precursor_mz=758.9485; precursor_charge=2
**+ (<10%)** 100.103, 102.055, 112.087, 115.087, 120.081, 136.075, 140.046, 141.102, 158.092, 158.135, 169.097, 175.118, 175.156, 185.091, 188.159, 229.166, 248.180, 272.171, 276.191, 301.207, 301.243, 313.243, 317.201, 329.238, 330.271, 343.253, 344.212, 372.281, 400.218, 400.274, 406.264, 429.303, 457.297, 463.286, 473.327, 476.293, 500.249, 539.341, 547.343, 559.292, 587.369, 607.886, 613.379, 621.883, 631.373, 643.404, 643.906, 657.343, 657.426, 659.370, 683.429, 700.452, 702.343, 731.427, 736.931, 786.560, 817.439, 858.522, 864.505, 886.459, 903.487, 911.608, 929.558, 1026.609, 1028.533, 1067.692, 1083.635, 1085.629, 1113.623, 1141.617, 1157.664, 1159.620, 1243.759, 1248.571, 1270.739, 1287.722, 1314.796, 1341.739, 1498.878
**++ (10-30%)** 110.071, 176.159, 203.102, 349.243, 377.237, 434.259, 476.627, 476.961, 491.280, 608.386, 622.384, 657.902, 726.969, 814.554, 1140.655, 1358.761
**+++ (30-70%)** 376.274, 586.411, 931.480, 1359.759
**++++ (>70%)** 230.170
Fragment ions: {"376.274": "y1", "586.411": "y3", "700.452": "y4", "858.522": "y6", "929.558": "y7", "1026.609": "y8", "1083.635": "y9", "1140.655": "y10", "377.237": "b1", "434.259": "b2", "491.280": "b3", "659.370": "b5", "817.439": "b7", "931.480": "b8", "1028.533": "b9", "1141.617": "b10", "683.429": "y4-NH3", "349.243": "a1", "406.264": "a2", "463.286": "a3", "631.373": "a5", "903.487": "a8", "1113.623": "a10", "120.081": "Imm-F", "230.170": "intact tag"}
Best candidate: [+229.1629]-FGGPATGNPLK[+229.1629], probability 99%
Mods: a TMT 6/10/11-plex tag on the N-terminus and a TMT 6/10/11-plex tag on K11; Elemental formula: C64[13C]8H115N15[15N]2O18; Theoretical neutral mass: 1515.8815 Da; Mass error: +0.6 ppm; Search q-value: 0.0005

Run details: Biological source: Nematostella vectensis. Sample conditions: material: decellularized mesoglea (extracellular matrix). Protease for the digest: trypsin. Analysis was carried out on Q Exactive.